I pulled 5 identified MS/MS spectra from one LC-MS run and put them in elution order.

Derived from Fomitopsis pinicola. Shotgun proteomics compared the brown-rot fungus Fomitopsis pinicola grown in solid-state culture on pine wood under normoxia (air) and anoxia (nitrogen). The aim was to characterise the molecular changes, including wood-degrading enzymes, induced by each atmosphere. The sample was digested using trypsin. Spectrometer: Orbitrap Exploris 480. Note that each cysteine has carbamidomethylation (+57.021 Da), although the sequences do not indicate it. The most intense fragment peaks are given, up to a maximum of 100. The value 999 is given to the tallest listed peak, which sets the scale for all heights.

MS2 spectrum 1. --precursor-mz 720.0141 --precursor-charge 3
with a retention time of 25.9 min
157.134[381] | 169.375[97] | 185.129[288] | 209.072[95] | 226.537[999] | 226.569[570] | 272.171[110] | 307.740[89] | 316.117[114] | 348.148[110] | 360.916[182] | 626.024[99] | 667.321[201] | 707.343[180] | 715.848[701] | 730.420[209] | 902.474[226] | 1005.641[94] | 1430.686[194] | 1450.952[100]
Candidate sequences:
- ALEEDAVPSNTEGDAATSKPR, 0.90
Precursor error: +0.9 ppm
Peak assignments: 157.134: a(2), 185.129: b(2), 272.171: y(2), 316.117: int EDA, 667.321: y(13)^2, 715.848: y(14)^2, 730.420: y(7), 902.474: y(9), 1430.686: y(14)

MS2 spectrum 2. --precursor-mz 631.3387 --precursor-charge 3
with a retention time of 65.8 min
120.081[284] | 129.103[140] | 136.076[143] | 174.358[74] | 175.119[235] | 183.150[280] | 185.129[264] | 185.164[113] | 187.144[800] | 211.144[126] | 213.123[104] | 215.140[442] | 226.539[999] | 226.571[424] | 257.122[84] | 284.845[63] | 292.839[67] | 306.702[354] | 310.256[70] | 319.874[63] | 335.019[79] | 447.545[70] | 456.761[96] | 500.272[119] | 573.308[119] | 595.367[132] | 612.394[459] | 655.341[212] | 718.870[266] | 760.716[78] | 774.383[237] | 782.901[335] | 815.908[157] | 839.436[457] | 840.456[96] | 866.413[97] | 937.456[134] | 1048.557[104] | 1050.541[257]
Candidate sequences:
- TLIQQYFSSPDPALRR, 0.90
Precursor error: -0.5 ppm
Peak assignments: 120.081: immonium F, 136.076: immonium Y, 175.119: y(1), 185.129: int AL, 187.144: a(2), 215.140: b(2), 306.702: y(5)^2, 573.308: y(10)^2, 595.367: y(5)-NH3, 612.394: y(5), 718.870: y(12)^2, 774.383: y(13)-NH3^2, 782.901: y(13)^2, 839.436: y(14)^2, 1050.541: b(9)-H2O

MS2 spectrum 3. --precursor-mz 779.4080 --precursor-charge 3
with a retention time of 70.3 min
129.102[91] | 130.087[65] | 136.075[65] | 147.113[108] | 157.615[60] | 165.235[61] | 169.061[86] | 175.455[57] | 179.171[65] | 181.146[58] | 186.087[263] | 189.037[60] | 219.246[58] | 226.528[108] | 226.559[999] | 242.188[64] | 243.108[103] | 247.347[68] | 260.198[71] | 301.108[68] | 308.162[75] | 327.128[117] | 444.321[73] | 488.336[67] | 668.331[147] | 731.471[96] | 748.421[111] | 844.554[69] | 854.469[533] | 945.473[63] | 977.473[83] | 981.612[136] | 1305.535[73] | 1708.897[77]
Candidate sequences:
- GQGEASVPDNGETIHISSLALLK, 0.90
Precursor error: +0.1 ppm
Peak assignments: 129.102: y(1)-H2O, 130.087: y(1)-NH3, 147.113: y(1), 169.061: b(2)-NH3, 186.087: b(2), 242.188: y(2)-H2O, 243.108: b(3), 260.198: y(2), 444.321: y(4), 731.471: y(7), 748.421: y(14)^2, 844.554: y(8), 854.469: y(16)^2, 981.612: y(9)

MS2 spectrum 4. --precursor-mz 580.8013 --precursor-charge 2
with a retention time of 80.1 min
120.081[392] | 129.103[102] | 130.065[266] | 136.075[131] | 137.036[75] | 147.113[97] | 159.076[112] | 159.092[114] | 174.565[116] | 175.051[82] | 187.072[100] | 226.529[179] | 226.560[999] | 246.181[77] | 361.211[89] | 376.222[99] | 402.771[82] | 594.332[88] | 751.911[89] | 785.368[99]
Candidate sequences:
- DASWNILDVK, 0.90
Precursor error: +0.6 ppm
Peak assignments: 129.103: y(1)-H2O, 147.113: y(1), 159.076: a(2), 159.092: immonium W, 187.072: b(2), 246.181: y(2), 361.211: y(3)

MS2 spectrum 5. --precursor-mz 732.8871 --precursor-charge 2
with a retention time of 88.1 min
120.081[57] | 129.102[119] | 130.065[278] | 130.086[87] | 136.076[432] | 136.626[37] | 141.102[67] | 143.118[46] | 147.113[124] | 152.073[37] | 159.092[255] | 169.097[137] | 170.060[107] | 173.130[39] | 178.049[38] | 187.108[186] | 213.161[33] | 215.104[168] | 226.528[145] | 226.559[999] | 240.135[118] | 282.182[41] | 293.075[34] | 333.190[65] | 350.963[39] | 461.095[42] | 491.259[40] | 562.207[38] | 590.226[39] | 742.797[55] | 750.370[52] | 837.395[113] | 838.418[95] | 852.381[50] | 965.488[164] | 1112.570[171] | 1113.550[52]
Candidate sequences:
- APALFGMIASAYPR, 0.90
Precursor error: +0.1 ppm
Peak assignments: 120.081: immonium F, 136.076: immonium Y, 141.102: a(2), 169.097: b(2), 240.135: b(3), 282.182: int PAL, 965.488: y(9), 1112.570: y(10)